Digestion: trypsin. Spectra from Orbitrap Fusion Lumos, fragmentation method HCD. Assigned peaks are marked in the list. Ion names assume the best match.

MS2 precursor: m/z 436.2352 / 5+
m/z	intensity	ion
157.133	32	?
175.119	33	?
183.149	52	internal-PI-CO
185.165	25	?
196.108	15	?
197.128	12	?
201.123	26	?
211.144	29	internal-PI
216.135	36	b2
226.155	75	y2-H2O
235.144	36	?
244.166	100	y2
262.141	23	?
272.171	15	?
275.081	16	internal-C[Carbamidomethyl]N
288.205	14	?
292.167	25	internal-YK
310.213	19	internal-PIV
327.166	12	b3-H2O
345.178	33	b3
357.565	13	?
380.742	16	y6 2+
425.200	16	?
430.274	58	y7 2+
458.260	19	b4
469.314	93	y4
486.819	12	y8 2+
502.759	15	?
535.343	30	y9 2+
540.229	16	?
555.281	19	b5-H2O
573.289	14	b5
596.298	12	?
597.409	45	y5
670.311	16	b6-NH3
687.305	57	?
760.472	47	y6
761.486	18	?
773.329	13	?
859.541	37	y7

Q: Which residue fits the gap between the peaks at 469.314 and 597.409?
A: Gap 128.095: lysine (K), residue mass 128.095.

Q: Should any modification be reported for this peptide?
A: Yes, the peptide is modified: carbamidomethylation on C8.

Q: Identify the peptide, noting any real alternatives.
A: SKELDNFC[Carbamidomethyl]NPIVYKPKPK 99%

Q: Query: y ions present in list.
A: y2, y4, y5, y6, y7, y8 and y9.

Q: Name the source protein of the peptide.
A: Heat shock 70 kDa protein 4L (Hspa4l, P48722), residues 775 to 792.

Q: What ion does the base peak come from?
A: You are looking at y2 at m/z 244.166, which corresponds to the last 2 residues (PK), charge 1+.

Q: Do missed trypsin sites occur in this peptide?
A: missed=1; after K2.